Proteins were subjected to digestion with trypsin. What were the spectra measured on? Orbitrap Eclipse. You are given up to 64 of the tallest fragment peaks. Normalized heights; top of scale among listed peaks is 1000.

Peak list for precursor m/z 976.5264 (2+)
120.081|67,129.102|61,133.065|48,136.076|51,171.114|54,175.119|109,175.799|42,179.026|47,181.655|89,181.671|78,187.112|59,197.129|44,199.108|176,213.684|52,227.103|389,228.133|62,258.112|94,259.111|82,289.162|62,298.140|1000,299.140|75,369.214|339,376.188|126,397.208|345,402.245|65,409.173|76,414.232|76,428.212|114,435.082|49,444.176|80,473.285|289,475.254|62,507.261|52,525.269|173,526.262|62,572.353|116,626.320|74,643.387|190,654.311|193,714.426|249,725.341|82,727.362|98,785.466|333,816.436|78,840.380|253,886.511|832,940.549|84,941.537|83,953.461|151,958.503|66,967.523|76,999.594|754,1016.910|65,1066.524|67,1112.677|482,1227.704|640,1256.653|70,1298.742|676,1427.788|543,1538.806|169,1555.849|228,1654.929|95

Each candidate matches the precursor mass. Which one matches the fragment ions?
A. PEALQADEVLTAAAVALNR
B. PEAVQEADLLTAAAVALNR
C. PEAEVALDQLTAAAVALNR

Option B. Looking at matched b and y ions, we get 17 for A, 24 for B and 15 for C.

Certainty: 99%
Peak labels: 298.140 b3, 886.511 y9, 999.594 y10, 1298.742 y13, 1227.704 y12, 1427.788 y14, 1112.677 y11, 227.103 b2, 397.208 b4, 369.214 a4, 785.466 y8, 473.285 y4, 840.380 b8, 714.426 y7, 1555.849 y15, 654.311 b6, 643.387 y6, 199.108 a2, 525.269 b5, 1538.806 y15-NH3, 953.461 b9, 572.353 y5, 428.212 internal EAVQ, 175.119 y1, 1654.929 y16, 725.341 b7, 444.176 internal QEAD, 967.523 prec-H2O 2+, 402.245 y3, 228.133 internal VQ, 289.162 y2, 171.114 internal AV, 507.261 b5-H2O